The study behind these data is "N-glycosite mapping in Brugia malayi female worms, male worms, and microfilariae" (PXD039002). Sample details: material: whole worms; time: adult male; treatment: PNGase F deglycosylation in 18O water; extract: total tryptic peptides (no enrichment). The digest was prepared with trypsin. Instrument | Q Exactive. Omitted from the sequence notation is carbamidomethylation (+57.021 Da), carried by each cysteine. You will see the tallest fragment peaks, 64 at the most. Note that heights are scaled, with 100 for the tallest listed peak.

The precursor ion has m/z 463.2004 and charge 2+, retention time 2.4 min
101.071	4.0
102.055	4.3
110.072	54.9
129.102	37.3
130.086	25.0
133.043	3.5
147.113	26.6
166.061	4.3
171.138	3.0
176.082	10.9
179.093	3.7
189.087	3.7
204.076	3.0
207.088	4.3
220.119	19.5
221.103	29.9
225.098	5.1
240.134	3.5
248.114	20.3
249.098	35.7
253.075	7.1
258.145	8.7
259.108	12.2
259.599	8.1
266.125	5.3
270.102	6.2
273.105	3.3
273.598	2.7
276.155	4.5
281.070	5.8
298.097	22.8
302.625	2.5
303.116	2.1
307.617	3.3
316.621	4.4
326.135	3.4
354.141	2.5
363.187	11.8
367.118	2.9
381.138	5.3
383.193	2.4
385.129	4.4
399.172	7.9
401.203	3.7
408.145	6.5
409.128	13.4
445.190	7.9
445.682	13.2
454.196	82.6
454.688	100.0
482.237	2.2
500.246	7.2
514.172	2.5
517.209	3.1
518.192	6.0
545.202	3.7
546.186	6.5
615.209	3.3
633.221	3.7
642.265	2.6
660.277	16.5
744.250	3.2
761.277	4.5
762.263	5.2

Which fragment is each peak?
147.113 y1, 276.155 y2, 363.187 y3, 500.246 y4, 660.277 y5, 399.172 y6 2+, 266.125 b2, 129.102 y1-H2O, 130.086 y1-NH3, 258.145 y2-H2O, 482.237 y4-H2O, 642.265 y5-H2O, 248.114 b2-H2O, 249.098 b2-NH3, 408.145 b3-H2O, 409.128 b3-NH3, 545.202 b4-H2O, 546.186 b4-NH3, 273.105 b4-H2O 2+, 273.598 b4-NH3 2+, 633.221 b5-NH3, 316.621 b5-H2O 2+, 761.277 b6-H2O, 762.263 b6-NH3, 101.071 a1, 454.196 parent-H2O 2+, 454.688 parent-NH3 2+, 207.088 int HS-H2O, 225.098 int HS, 270.102 int HC-CO, 298.097 int HC, 354.141 int HSE, 367.118 int CHS-H2O, 385.129 int CHS, 514.172 int CHSE, 102.055 Imm-E, 110.072 Imm-H, 133.043 Imm-C(cam)

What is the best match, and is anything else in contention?
1. QHCHSEK | 99%

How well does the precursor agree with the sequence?
Theory gives m/z 463.2009; the error is then -1.0 ppm.

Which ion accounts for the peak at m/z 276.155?
The identity of the m/z 276.155 peak is y2: the last 2 residues (EK), charge 1+.